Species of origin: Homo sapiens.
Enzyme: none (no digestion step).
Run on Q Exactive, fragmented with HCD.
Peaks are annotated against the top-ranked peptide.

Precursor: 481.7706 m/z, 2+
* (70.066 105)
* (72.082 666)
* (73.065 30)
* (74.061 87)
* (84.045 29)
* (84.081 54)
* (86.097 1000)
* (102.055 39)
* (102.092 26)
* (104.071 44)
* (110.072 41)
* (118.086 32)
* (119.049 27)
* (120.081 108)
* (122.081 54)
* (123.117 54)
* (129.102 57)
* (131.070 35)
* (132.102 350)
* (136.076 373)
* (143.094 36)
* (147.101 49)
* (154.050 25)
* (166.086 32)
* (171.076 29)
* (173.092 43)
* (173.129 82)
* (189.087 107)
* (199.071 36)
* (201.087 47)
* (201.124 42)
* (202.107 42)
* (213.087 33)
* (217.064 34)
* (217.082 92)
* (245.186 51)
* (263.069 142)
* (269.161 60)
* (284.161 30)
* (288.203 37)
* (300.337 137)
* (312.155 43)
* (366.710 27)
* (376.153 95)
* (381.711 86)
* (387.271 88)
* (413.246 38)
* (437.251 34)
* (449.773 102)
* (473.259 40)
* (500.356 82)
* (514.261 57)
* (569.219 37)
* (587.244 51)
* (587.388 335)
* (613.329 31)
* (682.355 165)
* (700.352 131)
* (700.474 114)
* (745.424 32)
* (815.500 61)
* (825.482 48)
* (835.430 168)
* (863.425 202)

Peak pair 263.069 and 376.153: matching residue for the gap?
It works out to 113.084, which fits leucine or isoleucine (L/I) (residue mass 113.084).

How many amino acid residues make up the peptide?
Number of residues: 8.

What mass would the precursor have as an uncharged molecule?
961.527 Da, which is the difference m/z − 1.00728 multiplied by 2.

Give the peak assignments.
y1 +L = 132.102, y2 +R = 288.203, y3 +V = 387.271, y4 +I = 500.356, y5 +S = 587.388, y6 +L = 700.474, y7 +D = 815.500, b2 +M[+15.9949]D = 263.069, b3 +L = 376.153, b2-CH4SO = 199.071, b3-CH4SO = 312.155, parent-CH4SO²⁺ = 449.773, parent-NH3²⁺ = 473.259, int LS-CO = 173.129, int LS = 201.124, immonium V = 72.082, immonium L/I = 86.097

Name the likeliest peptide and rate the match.
M[+15.9949]DLSIVRL - confident, 99%